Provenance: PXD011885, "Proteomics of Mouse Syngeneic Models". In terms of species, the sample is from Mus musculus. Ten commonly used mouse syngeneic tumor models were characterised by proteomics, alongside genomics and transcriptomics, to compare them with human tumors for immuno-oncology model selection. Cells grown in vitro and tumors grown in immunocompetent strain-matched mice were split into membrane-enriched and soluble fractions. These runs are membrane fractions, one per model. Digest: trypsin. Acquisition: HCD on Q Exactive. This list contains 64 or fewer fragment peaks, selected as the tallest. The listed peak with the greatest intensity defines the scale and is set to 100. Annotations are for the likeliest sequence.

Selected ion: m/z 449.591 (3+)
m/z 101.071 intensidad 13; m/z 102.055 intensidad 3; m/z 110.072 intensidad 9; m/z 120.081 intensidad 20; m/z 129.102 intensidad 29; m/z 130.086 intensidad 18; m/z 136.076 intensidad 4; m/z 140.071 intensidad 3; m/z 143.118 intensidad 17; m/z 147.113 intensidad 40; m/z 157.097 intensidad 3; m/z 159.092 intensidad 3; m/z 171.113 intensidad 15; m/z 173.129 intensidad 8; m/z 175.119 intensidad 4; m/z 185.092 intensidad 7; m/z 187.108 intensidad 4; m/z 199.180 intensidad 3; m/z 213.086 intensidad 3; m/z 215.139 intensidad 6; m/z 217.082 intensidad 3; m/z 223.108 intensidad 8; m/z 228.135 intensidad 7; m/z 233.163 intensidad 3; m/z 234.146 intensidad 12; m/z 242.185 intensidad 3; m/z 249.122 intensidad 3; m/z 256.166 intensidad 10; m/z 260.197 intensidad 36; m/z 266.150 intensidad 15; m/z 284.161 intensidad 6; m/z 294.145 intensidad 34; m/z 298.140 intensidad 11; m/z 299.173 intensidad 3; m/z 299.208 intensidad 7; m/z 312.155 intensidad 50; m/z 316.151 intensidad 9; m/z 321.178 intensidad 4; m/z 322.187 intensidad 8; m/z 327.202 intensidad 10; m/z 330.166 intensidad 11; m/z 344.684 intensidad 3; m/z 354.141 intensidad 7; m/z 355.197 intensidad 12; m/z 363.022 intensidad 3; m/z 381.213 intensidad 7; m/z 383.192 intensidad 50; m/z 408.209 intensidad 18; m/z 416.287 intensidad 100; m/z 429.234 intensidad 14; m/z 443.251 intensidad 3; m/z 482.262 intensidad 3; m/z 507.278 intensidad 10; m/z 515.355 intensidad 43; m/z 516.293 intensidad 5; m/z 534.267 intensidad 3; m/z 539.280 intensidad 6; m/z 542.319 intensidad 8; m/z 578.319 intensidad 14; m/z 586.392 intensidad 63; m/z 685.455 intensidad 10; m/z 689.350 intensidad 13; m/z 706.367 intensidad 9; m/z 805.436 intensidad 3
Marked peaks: 101.071 = Imm-Q | 102.055 = Imm-E | 129.102 = y(1)-H2O+ | 130.086 = y(1)-NH3+ | 147.113 = y(1)+ | 187.108 = b(2)+ | 234.146 = y(2)+ | 298.140 = b(3)-H2O+ | 299.173 = int VQA | 312.155 = int SEL-H2O | 316.151 = b(3)+ | 321.178 = y(3)+ | 330.166 = int SEL | 344.684 = y(7)-H2O++ | 408.209 = y(4)+ | 429.234 = b(4)+ | 443.251 = int SELI | 507.278 = y(5)+ | 542.319 = b(5)+ | 578.319 = y(6)+ | 689.350 = y(7)-NH3+ | 706.367 = y(7)+ | 805.436 = y(8)+
First choice: VSELIVQAVSSSK - very high
Modified residues: none; Bonds covered: 11 of 12; Precursor neutral mass: 1345.751 Da; Cleavage: one end was not made by the enzyme; Order not shown by the fragments: V1-S2